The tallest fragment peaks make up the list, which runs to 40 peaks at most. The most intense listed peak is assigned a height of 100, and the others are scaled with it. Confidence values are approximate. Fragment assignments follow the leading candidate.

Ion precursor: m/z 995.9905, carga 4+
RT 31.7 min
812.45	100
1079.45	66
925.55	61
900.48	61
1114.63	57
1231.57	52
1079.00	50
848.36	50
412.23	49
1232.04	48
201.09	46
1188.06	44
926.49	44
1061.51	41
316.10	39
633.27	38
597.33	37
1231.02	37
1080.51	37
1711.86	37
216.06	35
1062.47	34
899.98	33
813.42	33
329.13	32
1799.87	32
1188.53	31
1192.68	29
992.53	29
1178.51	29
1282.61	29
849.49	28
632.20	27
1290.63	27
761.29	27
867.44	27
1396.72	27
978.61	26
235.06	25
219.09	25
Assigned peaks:
412.23,y3
597.33,y5
632.20,b5
761.29,b14 2+
812.45,y7
813.42,y7 isotope
848.36,b7
849.49,b7 isotope
899.98,y16 2+
925.55,y8
926.49,y8 isotope
992.53,b9
1079.00,y19 2+
1079.45,b10
1080.51,b10 isotope
1178.51,y21-H2O 2+
1188.06,y21 2+
1192.68,b11
1231.57,y22 2+
1396.72,y12
1711.86,y15
First choice: KFQDLSEGSSISQLSFAEDISADEDDQILSQGKHKK
Probability correct: 90%
Modifications: none
Formula: C170H270N46O64
Precursor mass error: +1.1 ppm
Share of listed intensity explained: 56%
From protein: Ribosomal RNA processing protein 1 homolog B (RRP1B, Q14684)
Protein's organism: Homo sapiens
Precursor neutral mass: 3979.933 Da
Order taken from the database: K1-L5, S6-E7, G8-S9, S12-L14, F16-A17, E18-I20, A22-E24, D25-I28, S30-Q31, G32-K33, H34-K36

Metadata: The sample material stems from Homo sapiens. Sample details: strain: HEK293A; material: cells; genotype: co-transfected NTD-RRP1B and CTD-PP1g split TurboID; treatment: biotin labeling; time: 4 h biotin labeling; extract: streptavidin affinity purification, on-bead digestion. Protease: trypsin. For these measurements the instrument was LTQ Orbitrap and fragmentation was done by HCD. Fragment masses are of low resolution, good to about 0.5 m/z.